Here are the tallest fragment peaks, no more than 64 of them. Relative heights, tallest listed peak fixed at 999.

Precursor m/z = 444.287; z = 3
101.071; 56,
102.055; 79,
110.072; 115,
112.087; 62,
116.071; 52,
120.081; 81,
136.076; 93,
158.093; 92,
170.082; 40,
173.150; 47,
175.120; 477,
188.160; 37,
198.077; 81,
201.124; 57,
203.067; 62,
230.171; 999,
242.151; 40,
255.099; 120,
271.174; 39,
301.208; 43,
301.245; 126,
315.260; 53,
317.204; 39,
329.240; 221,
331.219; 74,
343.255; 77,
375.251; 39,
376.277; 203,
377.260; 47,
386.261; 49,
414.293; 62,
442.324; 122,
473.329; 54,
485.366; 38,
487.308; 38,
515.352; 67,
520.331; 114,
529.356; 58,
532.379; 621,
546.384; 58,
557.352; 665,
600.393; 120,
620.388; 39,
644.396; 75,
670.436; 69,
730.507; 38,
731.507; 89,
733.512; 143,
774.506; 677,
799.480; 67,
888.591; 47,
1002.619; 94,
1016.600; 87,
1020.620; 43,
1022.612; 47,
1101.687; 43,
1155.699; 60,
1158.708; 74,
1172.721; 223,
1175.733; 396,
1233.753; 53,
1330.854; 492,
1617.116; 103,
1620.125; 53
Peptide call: [+229.1629]-VLDIEK[+229.1629]R (confident)
Modifications: a TMT 6/10/11-plex tag on the N-terminus and a TMT 6/10/11-plex tag on K6
Calculated monoisotopic mass: 1329.8386 Da
Backbone bonds with an ion: 6 of 6
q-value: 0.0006
Protein: Ecotropic viral integration site 5 protein homolog (EVI5, O60447)
Protein positions: 488-494
Stretches of unproven order: none
Ions assigned: 230.171 tag ion, 774.506 y4+, 557.352 b3+, 532.379 y2+, 1330.854 prec+, 175.120 y1+, 329.240 b1+, 301.245 a1+, 442.324 b2+, 600.393 internal IEK[+229.1629], 1002.619 y6+, 158.093 y1-NH3+, 102.055 imm(E), 644.396 y3-NH3+, 670.436 b4+, 799.480 b5+, 515.352 y2-NH3+, 112.087 imm(R-NH3), 529.356 a3+, 487.308 internal EK[+229.1629]

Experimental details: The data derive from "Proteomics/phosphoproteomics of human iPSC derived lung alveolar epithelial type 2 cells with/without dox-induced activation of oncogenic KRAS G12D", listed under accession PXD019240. Organism of origin: Homo sapiens. Experimental condition: strain: iPSC line with NKX2-1 GFP and SFTPC tdTomato reporters; material: iPSC-derived alveolar epithelial type 2 cells; genotype: doxycycline-inducible KRAS G12D in AAVS1; extract: whole proteome; tmt mix: doxycycline vs vehicle. Cleavage enzyme: trypsin. Spectra were acquired on Q Exactive HF-X. Fragment peaks have been charge-reduced to 1+ wherever their charge could be determined.